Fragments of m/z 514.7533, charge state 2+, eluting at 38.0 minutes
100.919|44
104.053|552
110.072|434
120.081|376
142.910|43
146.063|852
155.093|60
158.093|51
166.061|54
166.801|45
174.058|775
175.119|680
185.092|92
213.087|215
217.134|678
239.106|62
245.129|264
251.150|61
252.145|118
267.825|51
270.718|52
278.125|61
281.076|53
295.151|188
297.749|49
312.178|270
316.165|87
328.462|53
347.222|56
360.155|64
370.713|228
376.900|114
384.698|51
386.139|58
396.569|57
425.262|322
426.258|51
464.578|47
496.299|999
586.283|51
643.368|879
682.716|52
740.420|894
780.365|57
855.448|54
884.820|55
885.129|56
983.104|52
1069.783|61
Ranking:
1. (ac)-MDPFAIHR (near certain, 99%)
Chemical formula: C46H69N13O12S | Calculated mass: 1027.4909 Da | Taxon: Homo sapiens | Neutral mass: 1027.492 Da | Order not fixed by the main ion series: none
Interpreted peaks:
- 175.119: y1
- 312.178: y2
- 425.262: y3
- 496.299: y4
- 643.368: y5
- 740.420: y6
- 370.713: y6^2
- 855.448: y7
- 174.058: b1
- 386.139: b3
- 158.093: y1-17
- 295.151: y2-17
- 146.063: a1
- 185.092: internal DP-28
- 213.087: internal DP
- 217.134: internal PF-28
- 245.129: internal PF
- 251.150: internal IH
- 316.165: internal PFA
- 360.155: internal DPF
- 104.053: Imm-M
- 110.072: Imm-H
- 120.081: Imm-F

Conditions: The analysed material came from Homo sapiens. Recorded for this sample: strain: U1810; material: lung cancer cell line cells; time: 32 h after transfection; method: TMT-10plex, HiRIEF, Q Exactive. Ion dissociation was performed by HCD.